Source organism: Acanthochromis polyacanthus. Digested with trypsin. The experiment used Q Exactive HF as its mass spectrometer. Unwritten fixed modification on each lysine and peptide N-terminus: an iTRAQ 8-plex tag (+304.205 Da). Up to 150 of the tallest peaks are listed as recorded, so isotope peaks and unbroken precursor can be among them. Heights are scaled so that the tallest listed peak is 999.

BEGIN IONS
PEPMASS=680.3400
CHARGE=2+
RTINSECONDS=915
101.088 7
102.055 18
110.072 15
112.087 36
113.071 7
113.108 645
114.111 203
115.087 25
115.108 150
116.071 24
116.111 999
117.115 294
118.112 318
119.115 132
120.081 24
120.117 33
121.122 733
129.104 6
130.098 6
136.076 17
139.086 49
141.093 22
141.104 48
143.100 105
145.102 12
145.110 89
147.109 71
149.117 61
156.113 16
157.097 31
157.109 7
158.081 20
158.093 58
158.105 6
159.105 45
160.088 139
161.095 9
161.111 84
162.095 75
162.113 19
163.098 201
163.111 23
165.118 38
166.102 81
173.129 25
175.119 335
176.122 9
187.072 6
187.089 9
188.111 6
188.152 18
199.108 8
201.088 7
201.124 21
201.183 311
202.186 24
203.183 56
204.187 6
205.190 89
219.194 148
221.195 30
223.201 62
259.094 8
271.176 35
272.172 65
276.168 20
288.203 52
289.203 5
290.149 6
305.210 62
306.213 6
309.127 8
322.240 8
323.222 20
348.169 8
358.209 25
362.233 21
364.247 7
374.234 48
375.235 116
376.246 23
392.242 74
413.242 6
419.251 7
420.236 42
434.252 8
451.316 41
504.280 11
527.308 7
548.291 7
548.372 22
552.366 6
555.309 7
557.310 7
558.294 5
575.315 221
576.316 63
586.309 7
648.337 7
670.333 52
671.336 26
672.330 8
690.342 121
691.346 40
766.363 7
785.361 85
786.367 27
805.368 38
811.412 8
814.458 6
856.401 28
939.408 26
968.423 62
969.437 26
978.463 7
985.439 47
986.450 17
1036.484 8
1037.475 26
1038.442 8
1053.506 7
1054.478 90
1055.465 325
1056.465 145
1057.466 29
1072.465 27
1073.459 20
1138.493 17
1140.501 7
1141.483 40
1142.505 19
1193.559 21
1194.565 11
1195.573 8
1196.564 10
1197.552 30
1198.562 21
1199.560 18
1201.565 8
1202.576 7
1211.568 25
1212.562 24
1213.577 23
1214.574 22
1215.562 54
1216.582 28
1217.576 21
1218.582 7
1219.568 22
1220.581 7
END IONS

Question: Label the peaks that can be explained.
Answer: 175.119: y1 | 288.203: y2 | 375.235: y3 | 504.280: y4 | 575.315: y5 | 690.342: y6 | 805.368: y7 | 968.423: y8 | 392.242: b1 | 555.309: b2 | 670.333: b3 | 785.361: b4 | 856.401: b5 | 985.439: b6 | 1072.465: b7 | 157.109: y1-H2O | 158.093: y1-NH3 | 271.176: y2-NH3 | 358.209: y3-NH3 | 557.310: y5-H2O | 558.294: y5-NH3 | 672.330: y6-H2O | 364.247: a1 | 527.308: a2 | 102.055: imm E | 112.087: imm R-NH3 | 136.076: imm Y | 305.210: whole tag | 113.108: tag reporter | 114.111: tag reporter | 115.108: tag reporter | 116.111: tag reporter | 117.115: tag reporter | 118.112: tag reporter | 119.115: tag reporter | 120.117: tag reporter | 121.122: tag reporter | 176.122: y1 isotope | 289.203: y2 isotope | 306.213: whole tag isotope | 576.316: y5 isotope | 671.336: b3 isotope | 691.346: y6 isotope | 786.367: b4 isotope | 986.450: b6 isotope | 1073.459: b7 isotope

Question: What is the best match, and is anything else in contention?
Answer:
1. SYDDAESLR, confident

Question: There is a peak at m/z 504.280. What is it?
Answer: You are looking at y4 at m/z 504.280, which corresponds to the last 4 residues (ESLR), charge 1+.